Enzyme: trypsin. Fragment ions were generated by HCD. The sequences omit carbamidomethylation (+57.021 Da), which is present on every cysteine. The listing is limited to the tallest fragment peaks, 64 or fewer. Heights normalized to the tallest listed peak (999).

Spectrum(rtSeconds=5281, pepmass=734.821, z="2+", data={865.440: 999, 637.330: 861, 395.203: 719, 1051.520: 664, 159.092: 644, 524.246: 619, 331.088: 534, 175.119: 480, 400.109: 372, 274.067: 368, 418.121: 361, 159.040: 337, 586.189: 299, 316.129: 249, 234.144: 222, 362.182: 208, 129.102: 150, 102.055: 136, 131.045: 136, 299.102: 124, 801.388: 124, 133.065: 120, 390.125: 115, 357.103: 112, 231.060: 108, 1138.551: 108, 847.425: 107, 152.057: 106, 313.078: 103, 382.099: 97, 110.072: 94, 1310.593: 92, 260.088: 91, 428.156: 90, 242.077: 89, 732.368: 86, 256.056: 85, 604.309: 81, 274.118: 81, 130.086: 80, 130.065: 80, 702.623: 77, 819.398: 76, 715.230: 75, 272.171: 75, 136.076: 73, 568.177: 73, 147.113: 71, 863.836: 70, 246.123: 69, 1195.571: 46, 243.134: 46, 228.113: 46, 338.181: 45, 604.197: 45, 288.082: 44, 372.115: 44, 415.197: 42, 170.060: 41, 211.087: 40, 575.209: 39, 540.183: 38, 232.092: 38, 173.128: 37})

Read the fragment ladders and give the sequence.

The precursor appears at m/z 734.821 with charge 2+; its neutral mass is 1467.627 Da.

For the y series, read from the C-terminus and start from water plus a proton (19.018):
y1 175.119: +156.101 = R
y2 338.181: +163.062 = Y
y3 395.203: +57.022 = G
y4 524.246: +129.043 = E
y5 637.330: +113.084 = L/I
y7 865.440: +228.110 = possibly D + L/I, or E + V, or M + P
y8 1051.520: +186.080 = W
y9 1138.551: +87.031 = S
y10 1195.571: +57.020 = G
y11 1310.593: +115.022 = D
The whole peptide (MH+) lies 158.04 above the last y ion, matching D with the terminal +43.01

From a start of one proton (1.007), the b ions read from the N-terminal end:
b1 159.040: +158.033 = D with the terminal +43.01
b2 274.067: +115.027 = D
b3 331.088: +57.021 = G
b4 418.121: +87.033 = S
b5 604.197: +186.076 = W

Combined: (+43.01)-DDGSW(228.110 Da)LEGYR. These steps give only the mass of each gap. Read L as L or I.

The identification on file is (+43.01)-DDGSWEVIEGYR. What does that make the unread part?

228.110: EV, 228.111 by calculation
Total: 1467.627 Da calculated, 1467.627 Da from the precursor.

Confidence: 99%
Annotation: y1+ at 175.119; y2+ at 338.181; y3+ at 395.203; y4+ at 524.246; y5+ at 637.330; y7+ at 865.440; y8+ at 1051.520; y9+ at 1138.551; y10+ at 1195.571; y11+ at 1310.593; b1+ at 159.040; b2+ at 274.067; b3+ at 331.088; b4+ at 418.121; b5+ at 604.197; y7-H2O+ at 847.425; b2-H2O+ at 256.056; b3-H2O+ at 313.078; b4-H2O+ at 400.109; b5-H2O+ at 586.189; b6-H2O+ at 715.230; a1+ at 131.045; a4+ at 390.125; int. DGS-H2O at 242.077; int. IE at 243.134; int. SW-CO at 246.123; int. DGS at 260.088; int. SW at 274.118; int. WE at 316.129; int. WEV at 415.197; imm(E) at 102.055; imm(Y) at 136.076; imm(W) at 159.092